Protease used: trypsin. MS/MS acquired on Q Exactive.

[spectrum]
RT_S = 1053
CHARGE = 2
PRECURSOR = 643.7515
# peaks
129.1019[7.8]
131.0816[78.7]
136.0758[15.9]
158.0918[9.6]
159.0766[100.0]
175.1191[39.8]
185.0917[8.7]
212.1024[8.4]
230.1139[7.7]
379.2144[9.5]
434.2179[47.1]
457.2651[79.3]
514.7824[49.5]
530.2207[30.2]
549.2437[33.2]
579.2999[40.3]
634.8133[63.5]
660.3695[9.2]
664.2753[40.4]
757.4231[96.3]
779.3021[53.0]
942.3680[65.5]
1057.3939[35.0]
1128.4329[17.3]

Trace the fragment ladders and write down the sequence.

Precursor m/z 643.7515, charge 2+, neutral mass 1285.488 Da.

Start at 19.018 (water plus a proton) and follow the y series from the C-terminus:
y1 175.1191: +156.1013 = R
y3 434.2179: +259.0988 = a gap, perhaps C + R, or M + Q
y4 549.2437: +115.0258 = D
y5 664.2753: +115.0316 = D
y6 779.3021: +115.0268 = D
y7 942.3680: +163.0659 = Y
y8 1057.3939: +115.0259 = D
y9 1128.4329: +71.0390 = A
MH+ minus the last y ion: 158.06 = a gap, perhaps A + S, or G + T

Beginning at a proton (1.007), read the b ions from the N-terminus:
b2 159.0766: +158.0693 = a gap, perhaps A + S, or G + T
b3 230.1139: +71.0373 = A

Result: {158.0693}ADYDDD{259.0988}R, incomplete where a mass is shown.

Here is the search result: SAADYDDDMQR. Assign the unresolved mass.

158.0693 = SA (calculated 158.069)
259.0988 = MQ (calculated 259.099)
Its calculated mass is 1285.488 Da, and the precursor gives 1285.488.

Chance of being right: 99%
Assigned peaks: 131.08 a2 | 136.08 imm. Y | 158.09 y1-NH3 | 159.08 b2 | 175.12 y1 | 212.10 b3-H2O | 230.11 b3 | 434.22 y3 | 549.24 y4 | 664.28 y5 | 779.30 y6 | 942.37 y7 | 1057.39 y8 | 1128.43 y9